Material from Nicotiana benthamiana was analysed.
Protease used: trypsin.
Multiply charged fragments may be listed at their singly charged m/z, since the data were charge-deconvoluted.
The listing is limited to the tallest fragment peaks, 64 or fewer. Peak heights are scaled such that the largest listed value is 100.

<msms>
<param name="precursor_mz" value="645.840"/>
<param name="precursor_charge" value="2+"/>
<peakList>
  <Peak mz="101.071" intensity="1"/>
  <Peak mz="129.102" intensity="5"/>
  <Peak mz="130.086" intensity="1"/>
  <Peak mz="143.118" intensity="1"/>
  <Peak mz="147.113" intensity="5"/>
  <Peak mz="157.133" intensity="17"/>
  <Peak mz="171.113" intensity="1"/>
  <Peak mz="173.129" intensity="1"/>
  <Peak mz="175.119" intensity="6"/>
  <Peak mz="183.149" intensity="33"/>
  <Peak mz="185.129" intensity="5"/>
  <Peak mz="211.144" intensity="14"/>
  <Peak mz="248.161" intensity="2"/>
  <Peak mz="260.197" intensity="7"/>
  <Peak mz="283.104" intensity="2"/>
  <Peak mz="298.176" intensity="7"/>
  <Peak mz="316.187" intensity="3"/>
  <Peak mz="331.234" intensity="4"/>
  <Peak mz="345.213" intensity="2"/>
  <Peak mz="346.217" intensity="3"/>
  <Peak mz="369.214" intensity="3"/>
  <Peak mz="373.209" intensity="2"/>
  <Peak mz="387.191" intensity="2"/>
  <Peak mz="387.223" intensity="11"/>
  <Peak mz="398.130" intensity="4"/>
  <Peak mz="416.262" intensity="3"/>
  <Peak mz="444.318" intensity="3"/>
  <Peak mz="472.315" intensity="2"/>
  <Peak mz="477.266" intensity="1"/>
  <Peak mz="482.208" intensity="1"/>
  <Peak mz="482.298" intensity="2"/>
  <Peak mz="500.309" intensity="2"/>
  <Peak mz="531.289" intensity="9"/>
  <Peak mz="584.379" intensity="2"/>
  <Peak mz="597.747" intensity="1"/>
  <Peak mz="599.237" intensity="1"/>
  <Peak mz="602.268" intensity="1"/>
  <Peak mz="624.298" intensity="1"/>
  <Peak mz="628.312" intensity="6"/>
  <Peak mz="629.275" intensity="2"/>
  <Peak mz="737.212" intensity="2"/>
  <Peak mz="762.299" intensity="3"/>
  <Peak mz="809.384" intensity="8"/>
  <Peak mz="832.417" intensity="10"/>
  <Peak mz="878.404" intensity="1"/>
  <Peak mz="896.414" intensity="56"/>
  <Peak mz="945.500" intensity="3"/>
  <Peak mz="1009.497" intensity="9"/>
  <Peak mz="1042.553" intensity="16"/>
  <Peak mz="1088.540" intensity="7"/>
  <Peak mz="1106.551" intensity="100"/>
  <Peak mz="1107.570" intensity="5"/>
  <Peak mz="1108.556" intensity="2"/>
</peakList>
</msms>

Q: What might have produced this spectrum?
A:
1. AIPISGQM(ox)TQTK	confident

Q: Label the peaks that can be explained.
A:
  147.113 y(1)
  248.161 y(2)
  477.266 y(4)
  624.298 y(5)
  809.384 y(7)
  896.414 y(8)
  1009.497 y(9)
  1106.551 y(10)
  185.129 b(2)
  482.298 b(5)
  129.102 y(1)-H2O
  130.086 y(1)-NH3
  832.417 y(8)-CH4SO
  878.404 y(8)-H2O
  945.500 y(9)-CH4SO
  1042.553 y(10)-CH4SO
  1088.540 y(10)-H2O
  157.133 a(2)
  183.149 int IP-CO
  211.144 int IP
  298.176 int PIS
  101.071 imm Q